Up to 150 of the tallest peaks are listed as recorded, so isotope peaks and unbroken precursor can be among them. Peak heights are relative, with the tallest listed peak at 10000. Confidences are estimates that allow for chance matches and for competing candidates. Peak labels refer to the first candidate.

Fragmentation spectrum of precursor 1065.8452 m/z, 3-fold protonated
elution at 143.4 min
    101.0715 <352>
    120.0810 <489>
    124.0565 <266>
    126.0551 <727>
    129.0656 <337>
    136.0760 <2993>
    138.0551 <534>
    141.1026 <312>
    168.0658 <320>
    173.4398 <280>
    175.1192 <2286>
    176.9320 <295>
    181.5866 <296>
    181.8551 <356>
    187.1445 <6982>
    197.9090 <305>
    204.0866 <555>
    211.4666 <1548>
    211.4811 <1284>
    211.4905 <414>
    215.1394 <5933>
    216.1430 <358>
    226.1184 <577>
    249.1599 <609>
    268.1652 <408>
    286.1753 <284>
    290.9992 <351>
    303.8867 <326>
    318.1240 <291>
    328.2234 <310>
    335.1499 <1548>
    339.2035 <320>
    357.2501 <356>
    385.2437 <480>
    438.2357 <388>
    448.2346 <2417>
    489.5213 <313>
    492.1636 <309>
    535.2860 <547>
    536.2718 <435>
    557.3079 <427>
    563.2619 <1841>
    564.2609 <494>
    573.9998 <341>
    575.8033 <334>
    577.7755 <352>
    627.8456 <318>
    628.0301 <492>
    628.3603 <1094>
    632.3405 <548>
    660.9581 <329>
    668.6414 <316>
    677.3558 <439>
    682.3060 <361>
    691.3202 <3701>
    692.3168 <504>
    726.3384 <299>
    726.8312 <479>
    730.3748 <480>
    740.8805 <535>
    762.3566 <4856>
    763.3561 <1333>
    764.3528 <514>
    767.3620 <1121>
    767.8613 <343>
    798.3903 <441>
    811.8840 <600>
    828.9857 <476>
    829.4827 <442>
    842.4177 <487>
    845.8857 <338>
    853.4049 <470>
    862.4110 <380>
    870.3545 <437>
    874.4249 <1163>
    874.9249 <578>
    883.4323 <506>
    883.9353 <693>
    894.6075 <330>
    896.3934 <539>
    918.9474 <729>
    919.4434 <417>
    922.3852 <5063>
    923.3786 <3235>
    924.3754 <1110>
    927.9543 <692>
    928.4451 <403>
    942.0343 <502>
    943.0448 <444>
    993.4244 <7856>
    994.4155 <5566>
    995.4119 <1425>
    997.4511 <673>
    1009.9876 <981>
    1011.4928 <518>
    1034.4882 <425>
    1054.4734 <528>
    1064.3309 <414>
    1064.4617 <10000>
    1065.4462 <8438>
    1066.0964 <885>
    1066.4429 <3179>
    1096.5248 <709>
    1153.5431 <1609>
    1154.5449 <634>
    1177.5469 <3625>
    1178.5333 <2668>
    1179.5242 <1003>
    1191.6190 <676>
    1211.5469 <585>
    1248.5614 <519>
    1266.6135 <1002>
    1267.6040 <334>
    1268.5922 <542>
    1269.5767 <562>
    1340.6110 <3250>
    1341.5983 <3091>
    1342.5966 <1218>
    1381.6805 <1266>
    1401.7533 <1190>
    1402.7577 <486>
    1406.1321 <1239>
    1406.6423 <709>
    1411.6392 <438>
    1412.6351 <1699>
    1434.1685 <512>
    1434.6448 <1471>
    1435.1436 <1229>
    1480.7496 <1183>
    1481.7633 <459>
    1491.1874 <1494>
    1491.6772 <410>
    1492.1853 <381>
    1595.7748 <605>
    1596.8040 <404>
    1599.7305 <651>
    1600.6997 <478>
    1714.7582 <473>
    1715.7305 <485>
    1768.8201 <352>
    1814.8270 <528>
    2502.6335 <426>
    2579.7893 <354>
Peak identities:
175.1192  y1
335.1499  y2
448.2346  y3
563.2619  y4
691.3202  y5
762.3566  y6
922.3852  y7
993.4244  y8
1177.5469  y10
1340.6110  y11
1411.6392  y12
1599.7305  y14
1714.7582  y15
1434.1685  y26^2
215.1394  b2
328.2234  b3
385.2437  b4
1268.5922  b12
1381.6805  b13
1480.7496  b14
740.8805  b14^2
1595.7748  b15
798.3903  b15^2
927.9543  b18^2
318.1240  y2-17
883.4323  b17-18^2
918.9474  b18-18^2
187.1445  a2
357.2501  a4
226.1184  int GPA
268.1652  int LGP
339.2035  int LGPA
101.0715  imm Q
120.0810  imm F
136.0760  imm Y
216.1430  b2 isotope
564.2609  y4 isotope
763.3561  y6 isotope
764.3528  y6 2nd isotope
883.9353  b17-18^2 isotope
919.4434  b18-18^2 isotope
1412.6351  y12 isotope
1481.7633  b14 isotope
Potential peptides:
- TLLGPAFAEC(+57.02)HALVDSTAYLAAC(+57.02)AQDLC(+57.02)R at M+1 [90%]
Chemical formula: C137H216N38O44S3
Monoisotopic mass: 3193.4995 Da
Matched intensity: 44%
Bond coverage: 18 of 28
Species: Homo sapiens
Measured neutral mass: 3194.514 Da (M+1 peak)

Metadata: Sampled organism(s): Homo sapiens. Experimental condition: material: stimulated saliva; extract: LysC and trypsin digest; method: nano-LC C18 reversed phase, Q Exactive HF, top12 DDA HCD. The digestion used trypsin. Precursor fragmentation: HCD.